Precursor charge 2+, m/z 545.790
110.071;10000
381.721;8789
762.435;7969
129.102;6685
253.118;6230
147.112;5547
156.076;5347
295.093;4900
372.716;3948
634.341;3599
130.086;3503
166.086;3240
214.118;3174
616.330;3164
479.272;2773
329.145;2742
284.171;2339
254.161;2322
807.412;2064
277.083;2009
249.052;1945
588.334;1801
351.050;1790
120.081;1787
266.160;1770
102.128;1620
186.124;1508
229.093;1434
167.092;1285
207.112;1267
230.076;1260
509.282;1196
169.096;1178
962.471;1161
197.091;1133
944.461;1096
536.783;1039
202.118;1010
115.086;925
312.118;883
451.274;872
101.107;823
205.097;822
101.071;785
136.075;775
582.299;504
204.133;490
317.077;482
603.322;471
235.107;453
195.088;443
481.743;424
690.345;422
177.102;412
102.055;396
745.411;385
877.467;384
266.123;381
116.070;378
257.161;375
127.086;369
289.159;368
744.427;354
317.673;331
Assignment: VNDPRPQHK
Estimated probability: 98%
PTMs: none
Theoretical neutral mass: 1089.5679 Da
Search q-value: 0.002
Protein's organism: Homo sapiens
Precursor neutral mass: 1089.565 Da
Fragment annotation:
| m/z | ion |
|---|---|
| 110.071 | imm(H) |
| 381.721 | y6^2 |
| 762.435 | y6 |
| 129.102 | y1-18 |
| 147.112 | y1 |
| 130.086 | y1-17 |
| 214.118 | b2 |
| 616.330 | PRPQH internal |
| 479.272 | PRPQ internal |
| 329.145 | b3 |
| 284.171 | y2 |
| 254.161 | PR internal |
| 807.412 | b7 |
| 266.160 | y2-18 |
| 186.124 | a2 |
| 230.076 | ND internal |
| 509.282 | y4 |
| 197.091 | b2-17 |
| 944.461 | b8 |
| 536.783 | p-18^2 |
| 312.118 | b3-17 |
| 101.107 | imm(K) |
| 101.071 | imm(Q) |
| 582.299 | b5 |
| 745.411 | y6-17 |
| 877.467 | y7 |
| 266.123 | QH internal |

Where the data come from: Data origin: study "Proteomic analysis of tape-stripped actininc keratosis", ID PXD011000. The analysed material came from Homo sapiens. The sample: material: tape-stripped skin stratum corneum; clinical group: normal skin. Digestion: trypsin. Fragment spectra were generated by HCD and measured on Q Exactive.